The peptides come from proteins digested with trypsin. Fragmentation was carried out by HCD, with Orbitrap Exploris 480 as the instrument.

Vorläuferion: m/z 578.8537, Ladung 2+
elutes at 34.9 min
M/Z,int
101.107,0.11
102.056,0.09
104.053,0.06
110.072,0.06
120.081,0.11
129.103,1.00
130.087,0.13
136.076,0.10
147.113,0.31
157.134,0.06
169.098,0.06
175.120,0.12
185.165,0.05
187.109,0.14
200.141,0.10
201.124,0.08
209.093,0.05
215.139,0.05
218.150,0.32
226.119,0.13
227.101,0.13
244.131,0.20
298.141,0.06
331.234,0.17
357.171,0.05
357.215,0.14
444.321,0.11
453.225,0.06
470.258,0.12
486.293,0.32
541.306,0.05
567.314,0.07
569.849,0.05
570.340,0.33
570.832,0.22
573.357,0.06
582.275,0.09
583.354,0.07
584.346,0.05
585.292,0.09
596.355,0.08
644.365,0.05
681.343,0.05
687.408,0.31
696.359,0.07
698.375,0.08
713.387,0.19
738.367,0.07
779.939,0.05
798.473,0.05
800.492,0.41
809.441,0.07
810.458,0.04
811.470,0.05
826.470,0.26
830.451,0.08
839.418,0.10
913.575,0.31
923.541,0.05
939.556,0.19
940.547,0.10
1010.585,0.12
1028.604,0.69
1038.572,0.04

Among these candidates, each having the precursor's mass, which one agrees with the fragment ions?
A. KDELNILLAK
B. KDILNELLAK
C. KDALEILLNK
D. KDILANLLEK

Result: B, KDILNELLAK.

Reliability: 99%
Identified fragments: 101.107: a1+ | 102.056: E immonium | 129.103: y1-H2O+ | 130.087: y1-NH3+ | 147.113: y1+ | 200.141: y2-H2O+ | 201.124: y2-NH3+ | 218.150: y2+ | 226.119: b2-H2O+ | 227.101: b2-NH3+ | 244.131: b2+ | 331.234: y3+ | 357.215: b3+ | 444.321: y4+ | 567.314: b5-NH3+ | 569.849: precursor-H2O++ | 570.340: precursor-NH3++ | 584.346: b5+ | 687.408: y6+ | 696.359: b6-NH3+ | 713.387: b6+ | 798.473: a7+ | 800.492: y7+ | 809.441: b7-NH3+ | 826.470: b7+ | 913.575: y8+ | 939.556: b8+ | 1010.585: b9+ | 1028.604: y9+